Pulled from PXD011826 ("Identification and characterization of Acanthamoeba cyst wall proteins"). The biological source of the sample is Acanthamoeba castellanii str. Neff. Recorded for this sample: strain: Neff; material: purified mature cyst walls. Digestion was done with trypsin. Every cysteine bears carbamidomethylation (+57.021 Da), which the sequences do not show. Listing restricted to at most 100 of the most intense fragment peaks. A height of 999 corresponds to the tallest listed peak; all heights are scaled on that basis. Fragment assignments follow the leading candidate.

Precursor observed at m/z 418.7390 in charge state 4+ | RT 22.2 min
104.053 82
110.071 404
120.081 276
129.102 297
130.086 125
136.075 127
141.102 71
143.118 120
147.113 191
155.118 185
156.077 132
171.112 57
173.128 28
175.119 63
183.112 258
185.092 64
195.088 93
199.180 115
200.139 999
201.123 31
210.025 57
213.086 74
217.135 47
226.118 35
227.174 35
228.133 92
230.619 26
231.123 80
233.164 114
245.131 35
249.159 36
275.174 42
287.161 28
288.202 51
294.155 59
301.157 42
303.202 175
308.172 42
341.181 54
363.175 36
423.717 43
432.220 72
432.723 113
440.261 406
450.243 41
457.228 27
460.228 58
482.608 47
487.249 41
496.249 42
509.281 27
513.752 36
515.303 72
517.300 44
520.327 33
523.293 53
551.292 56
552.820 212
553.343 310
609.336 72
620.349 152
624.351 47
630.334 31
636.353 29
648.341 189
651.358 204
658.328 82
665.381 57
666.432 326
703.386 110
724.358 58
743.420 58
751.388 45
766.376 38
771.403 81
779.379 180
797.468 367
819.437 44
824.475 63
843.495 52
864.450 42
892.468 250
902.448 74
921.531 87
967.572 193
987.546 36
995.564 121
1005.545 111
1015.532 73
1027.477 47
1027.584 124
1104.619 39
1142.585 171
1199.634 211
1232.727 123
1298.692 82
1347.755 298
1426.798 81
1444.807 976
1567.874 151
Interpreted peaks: 104.053 imm M | 110.071 imm H | 129.102 y1-18 | 130.086 y1-17 | 143.118 internal GL-28 | 147.113 y1 | 171.112 internal GL | 185.092 internal PD-28 | 195.088 internal HG | 199.180 internal LI-28 | 200.139 a2 | 213.086 internal PD | 217.135 internal LM-28 | 227.174 internal LI | 228.133 b2 | 245.131 internal LM | 294.155 internal HGV | 303.202 y3 | 308.172 internal HGL | 341.181 internal PDK | 440.261 y4 | 509.281 b14(3+) | 552.820 y10(2+) | 553.343 y5 | 648.341 internal PDKHGL | 665.381 y12-18(2+) | 666.432 y6 | 797.468 y7 | 967.572 y9 | 1232.727 y11 | 1347.755 y12 | 1426.798 y13-18 | 1444.807 y13
Assignment: NLPDKHGLMLIHGVK (near certain)
Modifications: none
Precursor mass error: -1.3 ppm
Explained intensity: 55%
Neutral mass: 1670.927 Da
Order taken from the database: N1-L2, G7-L8, G13-V14